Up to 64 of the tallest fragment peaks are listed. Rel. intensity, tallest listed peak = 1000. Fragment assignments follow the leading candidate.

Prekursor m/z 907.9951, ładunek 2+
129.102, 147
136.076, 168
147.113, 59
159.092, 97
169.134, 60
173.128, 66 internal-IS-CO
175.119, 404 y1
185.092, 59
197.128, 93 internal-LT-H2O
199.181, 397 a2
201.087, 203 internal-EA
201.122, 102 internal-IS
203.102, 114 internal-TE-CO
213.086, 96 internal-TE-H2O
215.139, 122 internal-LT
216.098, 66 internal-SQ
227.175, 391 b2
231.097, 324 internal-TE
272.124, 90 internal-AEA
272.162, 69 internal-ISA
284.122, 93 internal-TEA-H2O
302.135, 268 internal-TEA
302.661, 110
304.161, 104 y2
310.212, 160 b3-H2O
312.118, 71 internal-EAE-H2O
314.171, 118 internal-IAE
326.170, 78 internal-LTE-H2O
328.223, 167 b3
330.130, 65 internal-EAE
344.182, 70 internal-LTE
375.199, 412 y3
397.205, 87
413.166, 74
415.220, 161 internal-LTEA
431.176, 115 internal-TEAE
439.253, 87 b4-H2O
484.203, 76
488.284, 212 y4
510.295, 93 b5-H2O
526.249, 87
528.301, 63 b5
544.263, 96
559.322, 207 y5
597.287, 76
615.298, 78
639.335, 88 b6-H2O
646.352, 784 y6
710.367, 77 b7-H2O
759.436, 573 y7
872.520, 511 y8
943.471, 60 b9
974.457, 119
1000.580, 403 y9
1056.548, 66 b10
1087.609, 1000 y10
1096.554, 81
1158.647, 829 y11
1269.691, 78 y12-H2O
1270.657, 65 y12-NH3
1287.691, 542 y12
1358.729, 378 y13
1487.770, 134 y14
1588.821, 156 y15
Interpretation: LLTEAEASQLISAIAER (prob. 0.99)
Molecular formula: C78H135N21O28 | Calculated mass: 1813.9785 Da | Error: -1.6 ppm | Neutral mass: 1813.976 Da | Order not shown by the fragments: none

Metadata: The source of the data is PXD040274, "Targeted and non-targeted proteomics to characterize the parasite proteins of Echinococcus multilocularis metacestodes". The sample analysed here came from Echinococcus multilocularis. The study characterises the proteome of in vitro grown Echinococcus multilocularis metacestodes, comparing vesicle tissue, vesicle fluid and conditioned culture medium, plus vesicle fluid from infected mice, and uses targeted proteomics to follow uptake of HA-tagged antigen B subunits. The sample: material: metacestode vesicle tissue; method: nanoLC C18, Q Exactive, data-dependent label-free. Peptides were generated by digestion with trypsin. Fragmentation technique: HCD.